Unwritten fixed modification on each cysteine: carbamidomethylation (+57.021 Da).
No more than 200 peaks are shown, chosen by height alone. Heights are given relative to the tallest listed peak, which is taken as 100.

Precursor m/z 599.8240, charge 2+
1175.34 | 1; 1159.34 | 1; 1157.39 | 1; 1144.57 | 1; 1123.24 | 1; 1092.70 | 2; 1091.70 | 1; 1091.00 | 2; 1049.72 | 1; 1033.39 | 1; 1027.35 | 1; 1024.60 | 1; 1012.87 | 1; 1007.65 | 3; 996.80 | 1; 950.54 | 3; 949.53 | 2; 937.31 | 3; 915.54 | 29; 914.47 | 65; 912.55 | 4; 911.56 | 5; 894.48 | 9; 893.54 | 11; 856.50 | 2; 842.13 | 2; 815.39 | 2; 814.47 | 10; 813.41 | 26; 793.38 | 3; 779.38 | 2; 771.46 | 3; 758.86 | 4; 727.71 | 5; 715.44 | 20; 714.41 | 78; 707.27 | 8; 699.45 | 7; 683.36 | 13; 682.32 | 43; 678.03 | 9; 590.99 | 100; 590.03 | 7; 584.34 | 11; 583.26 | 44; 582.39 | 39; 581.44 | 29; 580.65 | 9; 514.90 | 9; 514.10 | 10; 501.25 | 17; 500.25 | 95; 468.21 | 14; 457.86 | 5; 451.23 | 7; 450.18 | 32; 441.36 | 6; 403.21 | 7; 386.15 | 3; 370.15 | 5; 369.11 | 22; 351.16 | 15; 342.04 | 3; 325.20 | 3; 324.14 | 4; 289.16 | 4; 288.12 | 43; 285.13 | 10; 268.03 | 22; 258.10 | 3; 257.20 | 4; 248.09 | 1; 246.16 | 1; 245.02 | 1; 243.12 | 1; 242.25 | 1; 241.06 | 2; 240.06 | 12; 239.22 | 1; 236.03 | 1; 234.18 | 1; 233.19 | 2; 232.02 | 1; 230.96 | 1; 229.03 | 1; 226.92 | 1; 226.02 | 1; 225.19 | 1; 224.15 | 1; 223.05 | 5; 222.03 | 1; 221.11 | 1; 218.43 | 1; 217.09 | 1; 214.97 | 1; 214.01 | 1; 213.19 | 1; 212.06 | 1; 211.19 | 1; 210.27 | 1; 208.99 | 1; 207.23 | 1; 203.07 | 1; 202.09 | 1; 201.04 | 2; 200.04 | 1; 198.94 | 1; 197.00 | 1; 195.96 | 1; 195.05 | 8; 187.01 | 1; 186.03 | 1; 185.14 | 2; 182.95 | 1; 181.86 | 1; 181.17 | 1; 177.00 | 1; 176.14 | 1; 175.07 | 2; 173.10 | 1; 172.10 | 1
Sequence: no confident match

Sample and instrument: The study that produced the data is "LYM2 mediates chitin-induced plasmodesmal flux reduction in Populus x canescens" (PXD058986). In terms of species, the sample is from Populus tremula x Populus alba. Experimental condition: strain: INRA 717-1B4; material: leaf; extract: chitin bead affinity pull-down, SDS-PAGE gel slice in-gel tryptic digest. The digestion used trypsin. Spectra from LTQ Orbitrap Velos. MS2 resolution: low (0.5 m/z tolerance).